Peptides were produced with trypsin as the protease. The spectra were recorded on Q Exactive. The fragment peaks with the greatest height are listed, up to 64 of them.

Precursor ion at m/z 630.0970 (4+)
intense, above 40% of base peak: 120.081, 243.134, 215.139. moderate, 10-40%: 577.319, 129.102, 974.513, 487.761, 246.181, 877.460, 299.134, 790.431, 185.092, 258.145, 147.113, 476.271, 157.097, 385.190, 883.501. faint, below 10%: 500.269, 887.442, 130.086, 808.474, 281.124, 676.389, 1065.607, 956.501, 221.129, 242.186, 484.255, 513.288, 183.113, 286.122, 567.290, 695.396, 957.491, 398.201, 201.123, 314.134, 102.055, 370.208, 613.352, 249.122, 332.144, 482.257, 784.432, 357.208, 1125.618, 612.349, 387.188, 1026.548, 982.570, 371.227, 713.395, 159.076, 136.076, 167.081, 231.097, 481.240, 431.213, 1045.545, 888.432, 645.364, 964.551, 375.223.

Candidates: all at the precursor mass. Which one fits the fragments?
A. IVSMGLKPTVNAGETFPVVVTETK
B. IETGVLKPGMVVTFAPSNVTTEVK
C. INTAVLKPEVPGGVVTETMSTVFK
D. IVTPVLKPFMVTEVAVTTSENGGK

B, sequence IETGVLKPGMVVTFAPSNVTTEVK. Compare the matched b and y ions: 3 for A, 17 for B, 1 for C and 1 for D.

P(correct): 0.99
Interpreted peaks: 102.055 [Imm-E], 120.081 [Imm-F], 129.102 [y1-H2O], 130.086 [y1-NH3], 147.113 [y1], 157.097 [internal GV], 159.076 [internal TG], 167.081 [internal PS-H2O], 183.113 [internal VT-H2O], 185.092 [internal PS], 201.123 [internal VT], 215.139 [a2], 221.129 [internal TF-CO], 231.097 [internal ET], 242.186 [internal LK], 243.134 [b2], 246.181 [y2], 249.122 [internal TF], 258.145 [internal TGV], 281.124 [internal PSN-H2O], 286.122 [internal PGM], 299.134 [internal PSN], 314.134 [internal TTE-H2O], 332.144 [internal TTE], 357.208 [y3-H2O], 371.227 [b7(2+)], 375.223 [y3], 385.190 [internal PGMV], 387.188 [internal ETGV], 398.201 [internal PSNV], 431.213 [internal VTTE], 476.271 [y4], 482.257 [b5-H2O], 484.255 [internal PGMVV], 487.761 [y9(2+)], 500.269 [b5], 577.319 [y5], 613.352 [b6], 676.389 [y6], 790.431 [y7], 877.460 [y8], 956.501 [y9-H2O], 957.491 [y9-NH3], 974.513 [y9], 1026.548 [b10], 1045.545 [y10], 1125.618 [b11]